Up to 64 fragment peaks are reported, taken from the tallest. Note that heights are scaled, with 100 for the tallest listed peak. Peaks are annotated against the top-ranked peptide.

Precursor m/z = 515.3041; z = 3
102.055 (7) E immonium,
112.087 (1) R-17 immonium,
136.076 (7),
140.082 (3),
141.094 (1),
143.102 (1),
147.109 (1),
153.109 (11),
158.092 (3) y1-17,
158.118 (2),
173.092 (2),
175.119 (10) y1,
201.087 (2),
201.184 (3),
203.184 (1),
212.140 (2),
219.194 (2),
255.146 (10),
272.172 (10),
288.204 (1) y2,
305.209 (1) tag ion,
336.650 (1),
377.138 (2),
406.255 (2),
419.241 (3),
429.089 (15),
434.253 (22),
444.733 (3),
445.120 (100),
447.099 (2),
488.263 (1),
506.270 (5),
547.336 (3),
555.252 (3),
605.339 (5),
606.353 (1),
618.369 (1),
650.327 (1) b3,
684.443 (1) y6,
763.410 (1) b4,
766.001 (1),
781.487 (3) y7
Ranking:
  [+304.2054]-DETIPPVSLLR (0.90)
Chemical formula: C62[13C]7H118N17[15N]O21; Precursor mass error: -1.3 ppm; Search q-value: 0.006; Residues the ladder does not order: D1-T3, P6-L9

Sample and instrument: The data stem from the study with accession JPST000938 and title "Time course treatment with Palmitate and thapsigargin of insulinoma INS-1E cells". Source species: Rattus rattus. Sample details: material: INS-1E insulinoma cells; strain: INS-1E. Protease used: trypsin. The peptide ions were fragmented by HCD; the mass spectrometer was LTQ Orbitrap Velos.